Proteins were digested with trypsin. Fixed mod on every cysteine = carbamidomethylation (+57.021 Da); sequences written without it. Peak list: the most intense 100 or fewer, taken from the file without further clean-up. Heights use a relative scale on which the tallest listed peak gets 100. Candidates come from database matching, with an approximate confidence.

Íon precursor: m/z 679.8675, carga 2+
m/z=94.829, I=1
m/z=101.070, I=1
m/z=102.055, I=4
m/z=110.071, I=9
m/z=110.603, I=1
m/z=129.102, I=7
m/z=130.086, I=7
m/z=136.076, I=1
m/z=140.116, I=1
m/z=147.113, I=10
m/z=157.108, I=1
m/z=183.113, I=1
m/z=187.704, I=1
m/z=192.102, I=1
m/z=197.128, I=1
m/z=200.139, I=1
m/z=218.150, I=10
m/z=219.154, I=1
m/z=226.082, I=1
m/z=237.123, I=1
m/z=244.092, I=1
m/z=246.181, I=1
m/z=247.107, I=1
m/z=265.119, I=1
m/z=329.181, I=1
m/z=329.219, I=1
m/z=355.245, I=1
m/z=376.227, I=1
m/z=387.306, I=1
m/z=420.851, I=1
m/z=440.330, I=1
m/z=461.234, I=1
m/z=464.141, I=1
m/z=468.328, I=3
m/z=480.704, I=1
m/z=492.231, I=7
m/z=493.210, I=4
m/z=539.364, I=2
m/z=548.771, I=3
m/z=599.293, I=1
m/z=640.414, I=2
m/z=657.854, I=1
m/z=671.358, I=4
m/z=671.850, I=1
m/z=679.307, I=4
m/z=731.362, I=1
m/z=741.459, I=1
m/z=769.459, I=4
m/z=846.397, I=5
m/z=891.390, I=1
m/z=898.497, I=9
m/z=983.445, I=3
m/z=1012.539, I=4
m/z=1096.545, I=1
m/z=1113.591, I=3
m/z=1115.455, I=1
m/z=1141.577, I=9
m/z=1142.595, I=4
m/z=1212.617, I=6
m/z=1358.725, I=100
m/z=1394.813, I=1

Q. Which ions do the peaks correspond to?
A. 147.113 y_1 +K, 218.150 y_2 +A, 461.234 y_4 +NE, 355.245 b_3 +RVV, 468.328 b_4 +I, 539.364 b_5 +A, 640.414 b_6 +T, 769.459 b_7 +E, 898.497 b_8 +E, 1012.539 b_9 +N, 1141.577 b_10 +E, 1212.617 b_11 +A, 129.102 y_1-H2O, 130.086 y_1-NH3, 200.139 y_2-H2O, 329.181 y_3-H2O, 376.227 b_7-H2O²⁺, 440.330 a_4, 741.459 a_7, 1113.591 a_10, 671.358 precursor-NH3²⁺, 1358.725 precursor, 102.055 immonium E, 219.154 y_2 13C

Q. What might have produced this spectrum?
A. {"RVVIATEENEAK": "99%"}

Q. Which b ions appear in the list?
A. b3, b4, b5, b6, b7, b8, b9, b10 and b11.

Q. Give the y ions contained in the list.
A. y1, y2 and y4.